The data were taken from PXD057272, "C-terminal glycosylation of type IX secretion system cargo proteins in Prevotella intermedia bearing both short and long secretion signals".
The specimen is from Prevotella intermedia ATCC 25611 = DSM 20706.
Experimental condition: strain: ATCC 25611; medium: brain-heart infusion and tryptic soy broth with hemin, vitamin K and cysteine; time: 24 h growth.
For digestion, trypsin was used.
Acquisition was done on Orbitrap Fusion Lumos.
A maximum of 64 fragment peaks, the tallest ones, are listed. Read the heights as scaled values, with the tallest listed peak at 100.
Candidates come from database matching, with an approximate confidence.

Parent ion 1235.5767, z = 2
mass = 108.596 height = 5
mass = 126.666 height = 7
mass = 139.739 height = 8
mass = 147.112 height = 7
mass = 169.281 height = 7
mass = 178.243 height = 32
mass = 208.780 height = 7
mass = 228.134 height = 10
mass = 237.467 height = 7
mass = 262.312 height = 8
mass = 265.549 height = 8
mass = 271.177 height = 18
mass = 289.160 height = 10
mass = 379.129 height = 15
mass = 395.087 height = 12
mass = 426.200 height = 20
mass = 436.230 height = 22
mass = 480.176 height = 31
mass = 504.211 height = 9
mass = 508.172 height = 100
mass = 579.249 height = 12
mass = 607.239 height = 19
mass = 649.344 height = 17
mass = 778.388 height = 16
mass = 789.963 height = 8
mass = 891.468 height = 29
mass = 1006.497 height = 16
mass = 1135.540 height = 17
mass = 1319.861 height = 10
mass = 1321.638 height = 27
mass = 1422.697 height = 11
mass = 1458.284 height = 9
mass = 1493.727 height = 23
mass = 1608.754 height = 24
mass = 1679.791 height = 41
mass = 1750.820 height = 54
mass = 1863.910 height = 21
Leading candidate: LNC(+47.98)EVIAADATSVEDLENVFNR (probable)
Molecular formula: C102H164N28O41S
Bond coverage: 17 of 21
Neutral mass: 2469.139 Da
Order not shown by the fragments: L1-N2, S12-V13, N18-V19, N21-R22
Peak assignments:
228.134 → b2
289.160 → y2
379.129 → b3
395.087 → internal-NC(+47.98)E
436.230 → y3
480.176 → a4
508.172 → b4
579.249 → a5
607.239 → b5
649.344 → y5
778.388 → y6
891.468 → y7
1006.497 → y8
1135.540 → y9
1321.638 → y11
1422.697 → y12
1493.727 → y13
1608.754 → y14
1679.791 → y15
1750.820 → y16
1863.910 → y17